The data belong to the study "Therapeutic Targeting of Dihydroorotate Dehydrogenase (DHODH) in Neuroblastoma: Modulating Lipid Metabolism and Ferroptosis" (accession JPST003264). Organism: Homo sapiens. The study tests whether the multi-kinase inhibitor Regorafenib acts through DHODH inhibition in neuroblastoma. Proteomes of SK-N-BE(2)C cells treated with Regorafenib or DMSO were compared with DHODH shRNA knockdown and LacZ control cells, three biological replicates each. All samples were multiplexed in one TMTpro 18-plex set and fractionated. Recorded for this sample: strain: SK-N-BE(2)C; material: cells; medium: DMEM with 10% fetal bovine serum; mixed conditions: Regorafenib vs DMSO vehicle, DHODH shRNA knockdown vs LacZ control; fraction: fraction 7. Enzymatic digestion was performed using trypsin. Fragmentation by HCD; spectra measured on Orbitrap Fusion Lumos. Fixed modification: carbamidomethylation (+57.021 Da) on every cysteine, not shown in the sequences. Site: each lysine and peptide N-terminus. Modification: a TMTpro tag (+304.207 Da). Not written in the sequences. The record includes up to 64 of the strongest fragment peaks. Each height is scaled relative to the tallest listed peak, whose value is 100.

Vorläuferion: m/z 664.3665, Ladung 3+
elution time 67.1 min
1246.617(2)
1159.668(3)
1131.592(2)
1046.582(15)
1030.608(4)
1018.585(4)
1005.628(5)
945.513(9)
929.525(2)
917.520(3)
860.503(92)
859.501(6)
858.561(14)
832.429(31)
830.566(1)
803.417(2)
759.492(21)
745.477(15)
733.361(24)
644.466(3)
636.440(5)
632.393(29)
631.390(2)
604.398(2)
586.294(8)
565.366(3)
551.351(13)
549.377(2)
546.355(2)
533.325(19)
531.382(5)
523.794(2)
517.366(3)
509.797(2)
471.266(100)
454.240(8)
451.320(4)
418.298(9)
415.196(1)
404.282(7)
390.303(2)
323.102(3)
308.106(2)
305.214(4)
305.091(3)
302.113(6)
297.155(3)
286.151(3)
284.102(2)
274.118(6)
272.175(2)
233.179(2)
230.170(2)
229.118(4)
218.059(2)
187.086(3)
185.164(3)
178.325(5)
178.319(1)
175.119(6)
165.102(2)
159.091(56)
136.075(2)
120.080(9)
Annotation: 120.080 = immonium F | 159.091 = immonium W | 175.119 = y1 | 229.118 = internal ID | 274.118 = internal DW-CO | 286.151 = y2-NH3 | 297.155 = internal PAQ | 302.113 = internal DW | 305.214 = intact tag | 390.303 = a1 | 415.196 = internal IDW | 418.298 = b1 | 454.240 = y4-NH3 | 471.266 = y4 | 533.325 = b2 | 586.294 = y5 | 604.398 = a3 | 632.393 = b3 | 733.361 = y6 | 745.477 = b4 | 832.429 = y7 | 860.503 = b5 | 945.513 = y8 | 1018.585 = a6 | 1046.582 = b6 | 1131.592 = y9 | 1159.668 = b7 | 1246.617 = y10
Candidate peptides:
* IDVIDWLVFDPAQR, 99%
Elemental formula: C87[13C]7H144N20[15N]2O25 | Explained intensity: 76% | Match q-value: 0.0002 | Neutral mass: 1990.078 Da